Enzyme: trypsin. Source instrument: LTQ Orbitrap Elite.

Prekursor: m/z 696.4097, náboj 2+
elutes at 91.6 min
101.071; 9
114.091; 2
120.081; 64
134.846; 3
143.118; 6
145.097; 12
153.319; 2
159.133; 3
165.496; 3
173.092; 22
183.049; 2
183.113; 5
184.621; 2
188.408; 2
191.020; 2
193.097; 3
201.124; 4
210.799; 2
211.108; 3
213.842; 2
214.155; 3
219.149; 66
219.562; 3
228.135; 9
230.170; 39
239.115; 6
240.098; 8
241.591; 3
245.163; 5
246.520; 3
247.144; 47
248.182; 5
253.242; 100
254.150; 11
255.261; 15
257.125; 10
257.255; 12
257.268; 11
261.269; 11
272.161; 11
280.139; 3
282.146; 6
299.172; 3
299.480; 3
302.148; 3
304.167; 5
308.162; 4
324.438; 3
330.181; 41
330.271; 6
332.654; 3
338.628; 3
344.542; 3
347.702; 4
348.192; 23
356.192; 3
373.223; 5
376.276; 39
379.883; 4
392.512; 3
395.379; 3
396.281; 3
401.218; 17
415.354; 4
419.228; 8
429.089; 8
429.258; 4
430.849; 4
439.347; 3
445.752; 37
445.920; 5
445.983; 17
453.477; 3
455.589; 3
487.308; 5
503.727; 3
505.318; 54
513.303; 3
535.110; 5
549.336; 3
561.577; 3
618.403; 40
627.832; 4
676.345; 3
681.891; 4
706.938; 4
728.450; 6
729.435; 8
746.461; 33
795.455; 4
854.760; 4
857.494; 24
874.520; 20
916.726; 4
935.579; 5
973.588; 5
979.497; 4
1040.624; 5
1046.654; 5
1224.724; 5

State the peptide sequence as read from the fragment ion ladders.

The precursor at m/z 696.4097, charge 2+, has a neutral mass of 1390.805 Da.

y series | from C-terminus | start H2O + H+ (19.018):
y1 376.276: +357.258 = K(+229.16)
y2 505.318: +129.042 = E
y3 618.403: +113.085 = L/I
y4 746.461: +128.058 = Q
y5 874.520: +128.059 = Q
y6 973.588: +99.068 = V
From the last y ion up to MH+: 418.22 = an unassigned stretch

The b ladder begins at 1.007 (a proton) and is read from the N-terminus:
b2 247.144: +246.137 = a gap consistent with F + V
b3 348.192: +101.048 = T
b4 419.228: +71.036 = A

Combined: <gap 246.137>TAVQQLEK(tmt). These steps give only the mass of each gap. I and L are not distinguished.

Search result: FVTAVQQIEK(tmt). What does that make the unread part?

FV accounts for the 246.137 gap (calc. 246.137).
The peptide's calculated mass is 1390.802 Da.

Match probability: 0.99
What each peak is:
101.07 immonium Q
120.08 immonium F
145.10 int(TA-CO)
173.09 int(TA)
183.11 int(VT-H2O)
201.12 int(VT)
219.15 a2+
228.14 int(VQ)
230.17 whole tag
247.14 b2+
254.15 int(VTA-H2O)
257.13 int(QQ)
272.16 int(VTA)
299.17 int(AVQ)
330.18 b3-H2O+
348.19 b3+
356.19 int(VQQ)
376.28 y1+
401.22 b4-H2O+
419.23 b4+
487.31 y2-H2O+
505.32 y2+
618.40 y3+
728.45 y4-H2O+
729.44 y4-NH3+
746.46 y4+
857.49 y5-NH3+
874.52 y5+
973.59 y6+